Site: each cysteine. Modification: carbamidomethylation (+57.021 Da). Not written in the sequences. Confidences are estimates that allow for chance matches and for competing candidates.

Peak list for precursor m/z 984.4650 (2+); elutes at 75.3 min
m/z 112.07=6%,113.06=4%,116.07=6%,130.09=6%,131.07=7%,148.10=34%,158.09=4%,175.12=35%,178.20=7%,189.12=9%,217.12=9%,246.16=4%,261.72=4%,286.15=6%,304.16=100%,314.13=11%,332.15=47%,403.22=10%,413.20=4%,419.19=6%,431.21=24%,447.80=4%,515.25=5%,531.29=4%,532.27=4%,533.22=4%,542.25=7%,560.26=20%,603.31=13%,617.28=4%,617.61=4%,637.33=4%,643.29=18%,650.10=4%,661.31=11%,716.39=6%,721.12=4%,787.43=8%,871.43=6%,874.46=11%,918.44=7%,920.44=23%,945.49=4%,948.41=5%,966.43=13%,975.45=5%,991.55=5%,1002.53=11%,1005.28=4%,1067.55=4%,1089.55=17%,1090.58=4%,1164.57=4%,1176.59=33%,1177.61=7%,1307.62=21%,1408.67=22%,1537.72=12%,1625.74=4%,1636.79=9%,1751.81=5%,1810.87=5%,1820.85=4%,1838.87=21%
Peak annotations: 175.12 -> y1 | 304.16 -> y2 | 419.19 -> y3 | 532.27 -> y4 | 603.31 -> y5 | 716.39 -> y6 | 787.43 -> y7 | 874.46 -> y8 | 1002.53 -> y9 | 1089.55 -> y10 | 1176.59 -> y11 | 1307.62 -> y12 | 1408.67 -> y13 | 1537.72 -> y14 | 1636.79 -> y15 | 1751.81 -> y16 | 1838.87 -> y17 | 130.09 -> b1 | 217.12 -> b2 | 332.15 -> b3 | 431.21 -> b4 | 560.26 -> b5 | 661.31 -> b6 | 158.09 -> y1-NH3 | 286.15 -> y2-H2O | 515.25 -> y4-NH3 | 1820.85 -> y17-H2O | 314.13 -> b3-H2O | 413.20 -> b4-H2O | 542.25 -> b5-H2O | 643.29 -> b6-H2O | 948.41 -> b9-H2O | 189.12 -> a2 | 403.22 -> a4 | 975.45 -> p-H2O^2
Peptide matches: {"[+28.0313]-TSDVETMSSQSALALDER": "90%"}
Modified residues: dimethylation on the N-terminus
Calculated mass: 1966.9154 Da
Precursor error: +0.0 ppm
Matched intensity: 74%
Bond coverage: 17 of 17
Organism: Mus musculus
Neutral mass: 1966.915 Da

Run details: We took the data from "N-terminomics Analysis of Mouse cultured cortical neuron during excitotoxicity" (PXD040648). This one is from Mus musculus. The sample: strain: C57BL/6; material: primary cortical neurons (embryonic, 7 days in vitro); medium: neurobasal medium with B27; extract: N-terminal peptide enrichment (TAILS); fraction: fraction 1. Peptides were generated by digestion with trypsin. MS2 spectra: HCD, acquired on LTQ Orbitrap.